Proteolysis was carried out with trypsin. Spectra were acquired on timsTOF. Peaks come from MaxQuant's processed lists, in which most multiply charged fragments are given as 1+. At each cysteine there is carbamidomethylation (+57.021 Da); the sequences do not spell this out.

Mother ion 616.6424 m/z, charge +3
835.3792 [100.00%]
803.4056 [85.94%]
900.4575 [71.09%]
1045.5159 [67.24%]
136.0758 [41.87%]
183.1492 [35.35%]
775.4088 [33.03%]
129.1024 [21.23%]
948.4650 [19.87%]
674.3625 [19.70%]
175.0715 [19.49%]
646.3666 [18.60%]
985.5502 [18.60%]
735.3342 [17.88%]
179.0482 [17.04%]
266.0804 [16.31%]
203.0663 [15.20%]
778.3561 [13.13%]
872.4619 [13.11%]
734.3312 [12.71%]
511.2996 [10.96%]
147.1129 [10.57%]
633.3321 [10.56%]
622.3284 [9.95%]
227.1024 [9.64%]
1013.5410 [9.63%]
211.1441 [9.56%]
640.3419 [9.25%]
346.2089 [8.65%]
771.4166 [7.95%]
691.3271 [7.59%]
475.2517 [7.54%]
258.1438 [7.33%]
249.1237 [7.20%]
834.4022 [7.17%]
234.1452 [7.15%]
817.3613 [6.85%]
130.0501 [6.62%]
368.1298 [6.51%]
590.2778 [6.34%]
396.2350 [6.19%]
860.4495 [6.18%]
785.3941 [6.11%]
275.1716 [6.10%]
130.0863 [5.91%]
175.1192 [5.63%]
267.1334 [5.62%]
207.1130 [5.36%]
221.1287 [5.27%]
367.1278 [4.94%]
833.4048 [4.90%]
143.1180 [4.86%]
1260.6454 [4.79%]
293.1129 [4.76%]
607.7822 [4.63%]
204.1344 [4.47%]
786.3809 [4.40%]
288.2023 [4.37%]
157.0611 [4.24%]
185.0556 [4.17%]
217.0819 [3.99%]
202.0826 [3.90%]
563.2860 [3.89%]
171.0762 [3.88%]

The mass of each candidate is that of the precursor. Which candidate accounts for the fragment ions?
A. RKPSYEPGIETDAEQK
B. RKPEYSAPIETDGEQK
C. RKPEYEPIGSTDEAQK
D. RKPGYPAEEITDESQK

Answer: C (RKPEYEPIGSTDEAQK).

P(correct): 99%
Fragment annotation: 129.1024 = y1-H2O, 130.0863 = y1-NH3, 136.0758 = immonium Y, 147.1129 = y1, 183.1492 = internal PI-CO, 211.1441 = internal PI, 217.0819 = internal TD, 227.1024 = internal PE, 258.1438 = y2-NH3, 275.1716 = y2, 293.1129 = internal EY, 346.2089 = y3, 475.2517 = y4, 511.2996 = b4, 590.2778 = y5, 646.3666 = a5, 674.3625 = b5, 691.3271 = y6, 775.4088 = a6, 778.3561 = y7, 785.3941 = b6-H2O, 786.3809 = b6-NH3, 803.4056 = b6, 817.3613 = y8-H2O, 835.3792 = y8, 872.4619 = a7, 900.4575 = b7, 948.4650 = y9, 985.5502 = a8, 1013.5410 = b8, 1045.5159 = y10